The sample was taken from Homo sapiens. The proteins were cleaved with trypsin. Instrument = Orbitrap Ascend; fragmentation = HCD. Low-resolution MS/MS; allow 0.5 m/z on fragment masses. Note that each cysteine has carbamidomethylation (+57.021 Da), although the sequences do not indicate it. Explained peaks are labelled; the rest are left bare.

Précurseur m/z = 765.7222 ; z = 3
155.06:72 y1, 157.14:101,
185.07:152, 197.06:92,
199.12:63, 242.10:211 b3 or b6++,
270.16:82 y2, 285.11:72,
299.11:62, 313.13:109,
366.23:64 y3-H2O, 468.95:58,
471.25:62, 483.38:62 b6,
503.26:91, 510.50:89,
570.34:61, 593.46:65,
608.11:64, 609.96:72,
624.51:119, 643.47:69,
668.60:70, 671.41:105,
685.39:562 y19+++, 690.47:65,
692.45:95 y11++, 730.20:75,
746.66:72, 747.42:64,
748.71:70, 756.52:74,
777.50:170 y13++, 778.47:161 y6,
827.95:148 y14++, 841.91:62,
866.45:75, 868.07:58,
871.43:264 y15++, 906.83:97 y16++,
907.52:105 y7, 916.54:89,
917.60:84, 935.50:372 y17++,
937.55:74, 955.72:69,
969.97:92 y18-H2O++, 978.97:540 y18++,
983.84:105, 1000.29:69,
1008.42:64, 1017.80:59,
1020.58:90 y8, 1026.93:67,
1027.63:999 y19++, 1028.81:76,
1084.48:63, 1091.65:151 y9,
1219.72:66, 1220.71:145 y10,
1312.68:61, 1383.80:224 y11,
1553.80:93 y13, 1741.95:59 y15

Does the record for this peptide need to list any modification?
Yes - a heavy SILAC label on R18 and a heavy SILAC label on K22.

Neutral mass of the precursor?
2294.145 Da, i.e. (m/z − 1.00728) × 3.

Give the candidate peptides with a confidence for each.
AAVPSGASTGIYEALELR(+10)DNDK(+8), very high

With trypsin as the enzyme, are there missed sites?
The peptide contains none.